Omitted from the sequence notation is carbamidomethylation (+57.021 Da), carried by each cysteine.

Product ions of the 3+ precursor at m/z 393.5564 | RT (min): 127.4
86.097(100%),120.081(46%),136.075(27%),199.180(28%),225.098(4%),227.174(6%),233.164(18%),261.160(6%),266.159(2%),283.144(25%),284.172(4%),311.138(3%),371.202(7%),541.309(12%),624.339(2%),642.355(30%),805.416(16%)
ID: ILFYTGLSHK
Assignment confidence: secure
Modifications: none
Calculated monoisotopic mass: 1177.6495 Da
Error: -1.8 ppm
Share of listed intensity explained: 100%
Bond coverage: 6 of 9
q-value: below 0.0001
Precursor neutral mass: 1177.647 Da
Order taken from the database: G6-L7, H9-K10
Fragment assignments:
86.097(100%) "imm L/I",120.081(46%) "imm F",136.075(27%) "imm Y",199.180(28%) "a2",225.098(4%) "int SH",227.174(6%) "b2",233.164(18%) "int LF-28",261.160(6%) "int LF",266.159(2%) "y2-18",283.144(25%) "int FY-28",284.172(4%) "y2",311.138(3%) "int FY",371.202(7%) "y3",541.309(12%) "y5",624.339(2%) "y6-18",642.355(30%) "y6",805.416(16%) "y7"

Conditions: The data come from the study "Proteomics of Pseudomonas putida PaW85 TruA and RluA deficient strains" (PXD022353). The sample was sourced from Pseudomonas putida KT2440. The study asks how loss of the tRNA pseudouridine synthases TruA or RluA changes the proteome of Pseudomonas putida, in relation to an elevated mutation frequency. Wild-type, truA deletion and rluA deletion strains were grown in three independent cultures each to mid-log phase and compared by label-free whole-cell proteomics. Conditions of this sample: strain: PaW85 (KT2440 isogenic); material: whole cells; genotype: rluA deletion; medium: M9 glucose + casamino acids; time: mid-log phase. The proteins were cleaved with trypsin. Note that the instrument was LTQ Orbitrap XL.